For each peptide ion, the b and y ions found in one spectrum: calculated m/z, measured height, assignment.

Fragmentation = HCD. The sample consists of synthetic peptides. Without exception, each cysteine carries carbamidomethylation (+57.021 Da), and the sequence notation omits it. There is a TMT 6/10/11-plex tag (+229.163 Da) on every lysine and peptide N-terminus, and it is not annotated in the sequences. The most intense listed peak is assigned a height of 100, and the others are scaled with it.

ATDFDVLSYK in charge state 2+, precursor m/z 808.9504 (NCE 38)
301.2073 63 b1
376.2757 74 y1
402.2550 23 b2
517.2819 100 b3
539.3391 40 y2
626.3711 54 y3
664.3503 10 b4
739.4551 27 y4
779.3773 96 b5
838.5236 29 y5
878.4457 31 b6
953.5505 8 y6
991.5298 21 b7
1078.5618 9 b8
1100.6189 15 y7
1215.6459 3 y8
1241.6251 2 b9
1316.6936 4 y9

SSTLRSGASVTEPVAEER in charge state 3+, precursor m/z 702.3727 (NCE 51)
175.1190 100 y1
304.1616 72 y2
317.2022 19 b1
387.7372 6 b5^2+
404.2343 28 b2
431.2532 3 b6^2+
433.2041 5 y3
459.7639 2 b7^2+
495.2825 7 b8^2+
504.2412 17 y4
505.2820 58 b3
538.7985 32 b9^2+
588.3327 12 b10^2+
603.3097 10 y5
618.3660 26 b4
638.8566 16 b11^2+
700.3624 36 y6
703.3779 11 b12^2+
829.4050 5 y7
901.4783 16 b16^2+
930.4527 9 y8
1076.5897 3 b9
1116.5531 3 y10
1331.6438 2 y13

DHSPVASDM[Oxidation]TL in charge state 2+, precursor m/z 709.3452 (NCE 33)
132.1019 3 y1
233.1496 16 y2
345.1971 8 b1
380.1850 9 y3
383.2083 25 b5^2+
418.7268 21 b6^2+
462.2429 5 b7^2+
482.2561 19 b2
495.2119 3 y4
519.7563 100 b8^2+
569.2881 49 b3
582.2440 3 y5
593.2740 45 b9^2+
643.7979 15 b10^2+
653.2811 4 y6
666.3409 4 b4
765.4092 41 b5
836.4464 38 b6
849.4022 4 y8
923.4784 10 b7
1038.5054 20 b8
1185.5408 3 b9

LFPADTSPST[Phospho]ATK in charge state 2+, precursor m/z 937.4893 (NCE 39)
343.2543 100 b1
376.2757 44 y1
477.3234 19 y2
490.3227 61 b2
548.3605 18 y3
658.4125 5 b4
773.4395 22 b5
874.4872 6 b6
961.5192 9 b7